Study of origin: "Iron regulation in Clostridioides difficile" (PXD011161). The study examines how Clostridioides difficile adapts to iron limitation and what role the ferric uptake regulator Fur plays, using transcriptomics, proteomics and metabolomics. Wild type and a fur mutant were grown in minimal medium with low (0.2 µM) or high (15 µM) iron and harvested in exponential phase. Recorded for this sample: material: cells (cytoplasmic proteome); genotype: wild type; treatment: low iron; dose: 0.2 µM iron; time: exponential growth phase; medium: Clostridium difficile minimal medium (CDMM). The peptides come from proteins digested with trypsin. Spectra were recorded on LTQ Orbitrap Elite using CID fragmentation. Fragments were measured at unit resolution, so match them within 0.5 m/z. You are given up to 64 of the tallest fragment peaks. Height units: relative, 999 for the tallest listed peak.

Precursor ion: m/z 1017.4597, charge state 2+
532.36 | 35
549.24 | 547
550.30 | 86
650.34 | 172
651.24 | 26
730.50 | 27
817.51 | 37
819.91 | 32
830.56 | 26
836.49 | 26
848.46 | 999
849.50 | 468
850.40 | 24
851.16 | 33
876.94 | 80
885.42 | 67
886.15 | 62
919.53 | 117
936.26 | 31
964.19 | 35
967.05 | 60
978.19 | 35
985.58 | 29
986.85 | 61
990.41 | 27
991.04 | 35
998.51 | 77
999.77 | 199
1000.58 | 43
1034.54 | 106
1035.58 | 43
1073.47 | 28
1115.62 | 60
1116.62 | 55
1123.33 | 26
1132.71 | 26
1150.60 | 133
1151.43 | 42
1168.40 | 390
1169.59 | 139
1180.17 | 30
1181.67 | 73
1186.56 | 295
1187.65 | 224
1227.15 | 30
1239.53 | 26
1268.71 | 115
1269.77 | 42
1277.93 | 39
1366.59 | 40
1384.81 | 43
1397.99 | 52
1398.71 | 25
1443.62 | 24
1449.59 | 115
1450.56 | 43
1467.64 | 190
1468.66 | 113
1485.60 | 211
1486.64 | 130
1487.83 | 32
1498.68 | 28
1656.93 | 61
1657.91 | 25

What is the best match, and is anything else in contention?
TYIGTTESM[+15.9949]DAPTTPNYR
Confidence in the match: almost certain

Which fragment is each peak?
{"y4-NH3": 532.36, "y4": 549.24, "y4 13C": 550.30, "y5": 650.34, "y5 13C": 651.24, "y7-H2O": 830.56, "y7": 848.46, "y7 13C": 849.50, "y16 2+": 885.42, "y8": 919.53, "y17 2+": 967.05, "y9": 1034.54, "y9 13C": 1035.58, "b10": 1115.62, "b11-H2O": 1168.40, "b11-H2O 13C": 1169.59, "y10": 1181.67, "b11": 1186.56, "b11 13C": 1187.65, "y11": 1268.71, "y11 13C": 1269.77, "b13-H2O": 1366.59, "b13": 1384.81, "b14-H2O": 1467.64, "b14-H2O 13C": 1468.66, "b14": 1485.60, "b14 13C": 1486.64, "y13": 1498.68, "y15": 1656.93, "y15 13C": 1657.91}

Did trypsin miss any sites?
No missed sites.

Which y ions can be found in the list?
y4, y5, y7, y8, y9, y10, y11, y13, y15, y16 and y17.

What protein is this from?
Calcium-binding adhesion protein (SAMEA1402399_00753, A0AB74Q8X4), residues 715 to 732 (shared; other genes: 5).